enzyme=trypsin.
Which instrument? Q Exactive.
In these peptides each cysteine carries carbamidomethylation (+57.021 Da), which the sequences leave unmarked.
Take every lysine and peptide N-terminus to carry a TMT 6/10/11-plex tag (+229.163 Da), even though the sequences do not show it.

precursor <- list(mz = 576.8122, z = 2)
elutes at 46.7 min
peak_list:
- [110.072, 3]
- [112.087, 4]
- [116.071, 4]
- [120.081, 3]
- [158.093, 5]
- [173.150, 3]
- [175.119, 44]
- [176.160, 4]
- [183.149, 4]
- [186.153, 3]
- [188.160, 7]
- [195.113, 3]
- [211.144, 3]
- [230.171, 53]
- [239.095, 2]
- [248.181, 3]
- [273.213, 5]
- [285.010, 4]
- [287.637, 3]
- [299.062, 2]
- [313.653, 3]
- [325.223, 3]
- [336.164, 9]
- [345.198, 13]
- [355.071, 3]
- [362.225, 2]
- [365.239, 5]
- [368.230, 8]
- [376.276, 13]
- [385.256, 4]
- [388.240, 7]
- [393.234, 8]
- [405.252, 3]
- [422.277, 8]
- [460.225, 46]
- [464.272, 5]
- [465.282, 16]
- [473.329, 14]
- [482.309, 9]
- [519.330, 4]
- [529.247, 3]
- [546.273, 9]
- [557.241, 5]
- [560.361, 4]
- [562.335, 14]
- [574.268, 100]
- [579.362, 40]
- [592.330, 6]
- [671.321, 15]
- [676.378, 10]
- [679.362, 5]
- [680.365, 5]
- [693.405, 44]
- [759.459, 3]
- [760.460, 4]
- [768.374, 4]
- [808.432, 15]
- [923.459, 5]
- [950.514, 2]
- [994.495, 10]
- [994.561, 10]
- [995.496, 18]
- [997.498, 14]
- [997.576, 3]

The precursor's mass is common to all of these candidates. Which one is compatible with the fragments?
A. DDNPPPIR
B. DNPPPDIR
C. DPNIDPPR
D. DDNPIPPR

Answer: A, DDNPPPIR. Counting the matched b and y ions gives 11 for A, 3 for B, 3 for C and 9 for D.

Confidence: 0.99
What each peak is: 112.087: immonium R-NH3, 158.093: y1-NH3, 175.119: y1, 183.149: int(PI-CO), 195.113: int(PP), 211.144: int(PI), 230.171: intact tag, 345.198: b1, 368.230: y3-NH3, 385.256: y3, 405.252: int(PPPI), 460.225: b2, 465.282: y4-NH3, 482.309: y4, 546.273: a3, 557.241: b3-NH3, 562.335: y5-NH3, 574.268: b3, 579.362: y5, 671.321: b4, 676.378: y6-NH3, 693.405: y6, 768.374: b5, 808.432: y7